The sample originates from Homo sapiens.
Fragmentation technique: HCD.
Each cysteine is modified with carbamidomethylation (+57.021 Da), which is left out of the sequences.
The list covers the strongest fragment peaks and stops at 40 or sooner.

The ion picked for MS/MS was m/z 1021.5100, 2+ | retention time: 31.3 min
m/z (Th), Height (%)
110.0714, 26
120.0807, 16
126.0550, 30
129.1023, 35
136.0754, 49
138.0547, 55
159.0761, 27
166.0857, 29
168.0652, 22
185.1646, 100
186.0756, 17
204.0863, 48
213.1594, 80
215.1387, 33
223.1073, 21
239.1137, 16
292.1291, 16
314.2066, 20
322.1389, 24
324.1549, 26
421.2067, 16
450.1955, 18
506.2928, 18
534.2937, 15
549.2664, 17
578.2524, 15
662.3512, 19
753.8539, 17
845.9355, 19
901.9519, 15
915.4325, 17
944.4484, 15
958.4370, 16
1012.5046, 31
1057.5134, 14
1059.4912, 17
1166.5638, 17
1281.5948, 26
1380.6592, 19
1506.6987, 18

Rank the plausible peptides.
{"VLTGYQVDKNKDDELTGF": "almost certain, 99%"}

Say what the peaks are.
120.0807 = F immonium | 136.0754 = Y immonium | 159.0761 = internal-TG | 166.0857 = y1 | 185.1646 = a2 | 213.1594 = b2 | 215.1387 = internal-LT | 223.1073 = y2 | 292.1291 = internal-YQ | 314.2066 = b3 | 322.1389 = internal-TGY | 324.1549 = y3 | 450.1955 = internal-TGYQ | 506.2928 = a5 | 534.2937 = b5 | 662.3512 = b6 | 901.9519 = b16-NH3^2 | 915.4325 = y16^2 | 1012.5046 = precursor-H2O^2 | 1166.5638 = y10 | 1281.5948 = y11 | 1380.6592 = y12

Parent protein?
Cystatin-A (CSTA, P01040), residues 81 to 98.

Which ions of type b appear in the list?
b2, b3, b5 and b6.